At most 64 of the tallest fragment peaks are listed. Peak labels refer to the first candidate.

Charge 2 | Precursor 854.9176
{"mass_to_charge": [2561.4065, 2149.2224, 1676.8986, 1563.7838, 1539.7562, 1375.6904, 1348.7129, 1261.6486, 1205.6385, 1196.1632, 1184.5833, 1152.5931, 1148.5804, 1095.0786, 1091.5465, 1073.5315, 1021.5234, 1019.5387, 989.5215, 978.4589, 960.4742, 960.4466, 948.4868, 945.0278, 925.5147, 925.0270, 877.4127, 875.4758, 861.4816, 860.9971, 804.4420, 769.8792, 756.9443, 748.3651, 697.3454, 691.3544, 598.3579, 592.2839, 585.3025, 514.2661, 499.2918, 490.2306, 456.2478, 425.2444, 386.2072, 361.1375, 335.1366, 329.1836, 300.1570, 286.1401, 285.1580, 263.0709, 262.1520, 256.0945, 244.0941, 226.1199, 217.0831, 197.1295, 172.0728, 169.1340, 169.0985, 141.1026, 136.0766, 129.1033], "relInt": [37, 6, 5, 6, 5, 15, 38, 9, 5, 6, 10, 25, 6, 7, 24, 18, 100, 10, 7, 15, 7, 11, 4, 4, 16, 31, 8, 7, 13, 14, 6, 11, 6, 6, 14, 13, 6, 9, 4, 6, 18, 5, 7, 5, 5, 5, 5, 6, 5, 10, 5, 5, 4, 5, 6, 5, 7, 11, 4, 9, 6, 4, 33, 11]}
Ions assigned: 262.1520 y2; 592.2839 y4; 691.3544 y5; 804.4420 y6; 875.4758 y7; 989.5215 y8; 1152.5931 y9; 1348.7129 y11; 217.0831 b2; 361.1375 b4; 256.0945 b3-H2O; 136.0766 imm. Y
Candidate sequences:
- DTGSPVYNAIVW[+15.9949]QSR 75%

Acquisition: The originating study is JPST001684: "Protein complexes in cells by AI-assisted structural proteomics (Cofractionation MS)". Material from Bacillus subtilis subsp. subtilis str. 168 was analysed. Proteolysis: trypsin. The instrument in this experiment was Q Exactive.